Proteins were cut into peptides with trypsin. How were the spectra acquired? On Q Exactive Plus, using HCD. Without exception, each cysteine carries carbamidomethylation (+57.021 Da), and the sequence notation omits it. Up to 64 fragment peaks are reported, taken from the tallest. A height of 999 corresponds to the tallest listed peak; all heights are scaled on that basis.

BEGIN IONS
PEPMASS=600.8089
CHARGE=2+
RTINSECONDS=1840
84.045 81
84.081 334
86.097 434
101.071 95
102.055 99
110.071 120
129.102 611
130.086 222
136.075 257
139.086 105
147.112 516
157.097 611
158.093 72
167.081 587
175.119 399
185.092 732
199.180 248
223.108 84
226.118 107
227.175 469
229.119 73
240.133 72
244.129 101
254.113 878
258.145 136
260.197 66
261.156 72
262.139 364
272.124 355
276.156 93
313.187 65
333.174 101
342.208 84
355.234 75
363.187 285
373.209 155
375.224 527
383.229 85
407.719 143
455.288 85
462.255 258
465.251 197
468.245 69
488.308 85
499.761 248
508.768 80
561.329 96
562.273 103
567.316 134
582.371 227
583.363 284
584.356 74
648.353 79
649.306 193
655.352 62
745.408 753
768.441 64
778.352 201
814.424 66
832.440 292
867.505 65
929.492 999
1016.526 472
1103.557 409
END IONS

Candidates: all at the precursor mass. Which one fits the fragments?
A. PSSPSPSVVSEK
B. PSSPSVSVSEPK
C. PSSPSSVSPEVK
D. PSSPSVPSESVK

PSSPSPSVVSEK (A). Matched b and y ions: 16 for A, 11 for B, 12 for C and 12 for D.

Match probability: 99%
Peak assignments: y(9) (929.492), b(3)-H2O (254.113), y(7) (745.408), b(2) (185.092), y(1)-H2O (129.102), a(2) (157.097), b(2)-H2O (167.081), y(1) (147.112), y(10) (1016.526), y(11) (1103.557), b(3) (272.124), imm K-NH3 (84.081), y(8) (832.440), y(3) (363.187), y(4) (462.255), y(10)-H2O(2+) (499.761), y(1)-NH3 (130.086), y(9)(2+) (465.251), y(7)(2+) (373.209), y(8)-H2O(2+) (407.719), y(2)-H2O (258.145), internal PSPSVV (567.316), a(3) (244.129), imm E (102.055), y(5) (561.329), y(2) (276.156), internal PSVV (383.229), imm E-H2O (84.045), y(10)(2+) (508.768), y(6) (648.353), internal PSPSV (468.245), y(8)-H2O (814.424)